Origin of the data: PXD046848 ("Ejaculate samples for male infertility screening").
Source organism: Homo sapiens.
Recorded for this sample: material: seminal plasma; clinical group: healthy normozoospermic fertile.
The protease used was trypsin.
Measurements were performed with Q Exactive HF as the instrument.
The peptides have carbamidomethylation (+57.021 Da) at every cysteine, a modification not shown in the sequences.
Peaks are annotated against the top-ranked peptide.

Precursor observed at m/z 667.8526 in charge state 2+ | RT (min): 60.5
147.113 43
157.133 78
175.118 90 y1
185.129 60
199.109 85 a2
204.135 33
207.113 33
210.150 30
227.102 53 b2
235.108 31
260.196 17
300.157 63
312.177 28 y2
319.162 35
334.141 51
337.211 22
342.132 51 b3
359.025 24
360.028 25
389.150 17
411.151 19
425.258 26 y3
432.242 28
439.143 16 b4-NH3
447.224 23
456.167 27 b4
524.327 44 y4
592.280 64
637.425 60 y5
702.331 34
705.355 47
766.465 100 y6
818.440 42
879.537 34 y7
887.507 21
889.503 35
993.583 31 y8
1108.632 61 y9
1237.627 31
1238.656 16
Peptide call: PEDNLEIVLHR (prob. 0.99)
Calculated monoisotopic mass: 1333.6990 Da
Error: -6.3 ppm
Explained intensity: 43%
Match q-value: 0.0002
From protein: Glycodelin (PAEP, P09466)
Position in protein: 68-78
Species: Homo sapiens
Measured neutral mass: 1333.691 Da
Termini: one end was not made by the enzyme
Residues whose order the peaks leave open: P1-E2